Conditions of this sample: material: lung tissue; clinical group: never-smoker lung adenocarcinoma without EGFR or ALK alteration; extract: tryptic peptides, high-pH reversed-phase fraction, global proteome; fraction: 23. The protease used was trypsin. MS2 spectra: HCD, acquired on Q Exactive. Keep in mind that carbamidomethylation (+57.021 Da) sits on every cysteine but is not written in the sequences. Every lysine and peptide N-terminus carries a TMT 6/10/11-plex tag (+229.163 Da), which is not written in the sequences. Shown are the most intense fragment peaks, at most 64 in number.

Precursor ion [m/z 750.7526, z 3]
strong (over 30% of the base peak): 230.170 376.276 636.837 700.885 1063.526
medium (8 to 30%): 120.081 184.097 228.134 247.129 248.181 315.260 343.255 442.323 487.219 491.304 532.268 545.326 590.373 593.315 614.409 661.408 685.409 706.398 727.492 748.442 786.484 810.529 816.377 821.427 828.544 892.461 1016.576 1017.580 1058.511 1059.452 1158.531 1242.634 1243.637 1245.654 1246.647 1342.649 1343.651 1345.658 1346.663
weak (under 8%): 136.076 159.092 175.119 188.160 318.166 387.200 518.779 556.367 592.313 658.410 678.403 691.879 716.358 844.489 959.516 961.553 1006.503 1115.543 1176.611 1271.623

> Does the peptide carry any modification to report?
None to report.

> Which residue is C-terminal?
Lysine, K.

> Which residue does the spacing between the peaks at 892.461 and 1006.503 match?
Gap of 114.042 observed, consistent with residue mass 114.043 for asparagine (N).

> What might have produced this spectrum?
TFDIDANGILNVSAVDK
Probability: 0.99

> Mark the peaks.
immonium F (120.081), cleaved tag (230.170), y1 (376.276), y2 (491.304), y3 (590.373), b3 (593.315), y4 (661.408), a4 (678.403), b4 (706.398), y5 (748.442), b5 (821.427), b6 (892.461), y7 (961.553), b7 (1006.503), b8 (1063.526), b9 (1176.611)